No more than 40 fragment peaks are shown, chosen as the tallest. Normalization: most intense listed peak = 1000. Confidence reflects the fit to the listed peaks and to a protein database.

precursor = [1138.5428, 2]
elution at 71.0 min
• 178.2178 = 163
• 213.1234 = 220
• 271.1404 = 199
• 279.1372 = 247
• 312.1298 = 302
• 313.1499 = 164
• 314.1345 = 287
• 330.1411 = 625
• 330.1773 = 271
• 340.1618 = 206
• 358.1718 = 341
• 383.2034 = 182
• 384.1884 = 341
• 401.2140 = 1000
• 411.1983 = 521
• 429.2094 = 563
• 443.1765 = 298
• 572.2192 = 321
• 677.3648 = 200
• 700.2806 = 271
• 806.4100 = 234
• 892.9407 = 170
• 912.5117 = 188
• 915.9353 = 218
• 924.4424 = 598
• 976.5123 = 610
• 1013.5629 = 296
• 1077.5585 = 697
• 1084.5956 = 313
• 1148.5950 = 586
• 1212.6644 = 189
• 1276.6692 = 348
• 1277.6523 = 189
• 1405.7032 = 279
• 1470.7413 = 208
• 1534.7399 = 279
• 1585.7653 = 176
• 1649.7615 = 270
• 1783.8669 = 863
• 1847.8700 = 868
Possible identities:
1. ASGGGVPTDEEQATGLEREIM[+15.9949]L (confident, 99%)
Monoisotopic mass: 2275.0638 Da
Precursor error: +3.2 ppm
Protein: Cytochrome c oxidase subunit 5B, mitochondrial (COX5B, P10606)
Taxon: Homo sapiens
Neutral mass: 2275.071 Da
Stretches of unproven order: A1-G5, P7-T8, G15-L16, R18-I20, M21-L22
Fragment matches:
| m/z | ion |
|---|---|
| 401.21 | a6 |
| 1847.87 | y16 |
| 1783.87 | y16-64 |
| 1077.56 | y9 |
| 330.14 | b5 |
| 976.51 | y8 |
| 924.44 | y16^2 |
| 1148.60 | y10 |
| 429.21 | b6 |
| 411.20 | b6-18 |
| 1276.67 | y11 |
| 358.17 | internal-QATG |
| 572.22 | internal-PTDEE |
| 1084.60 | y10-64 |
| 312.13 | b5-18 |
| 443.18 | internal-PTDE |
| 1013.56 | y9-64 |
| 314.13 | internal-PTD |
| 1405.70 | y12 |
| 1534.74 | y13 |
| 700.28 | internal-PTDEEQ |
| 1649.76 | y14 |
| 279.14 | y2 |
| 806.41 | y6 |
| 915.94 | y16-17^2 |
| 1470.74 | y13-64 |
| 677.36 | y5 |
| 271.14 | internal-GGGV |
| 1212.66 | y11-64 |
| 912.51 | y8-64 |
| 1585.77 | y14-64 |

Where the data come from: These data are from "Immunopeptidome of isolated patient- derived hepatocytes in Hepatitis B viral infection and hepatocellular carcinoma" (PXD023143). Sample species: Homo sapiens. Conditions of this sample: extract: HLA-I bound peptides (immunoprecipitation). A protease was not used on the sample before the peptides were measured. Tandem mass spectra were obtained on Orbitrap Fusion Lumos by means of HCD fragmentation.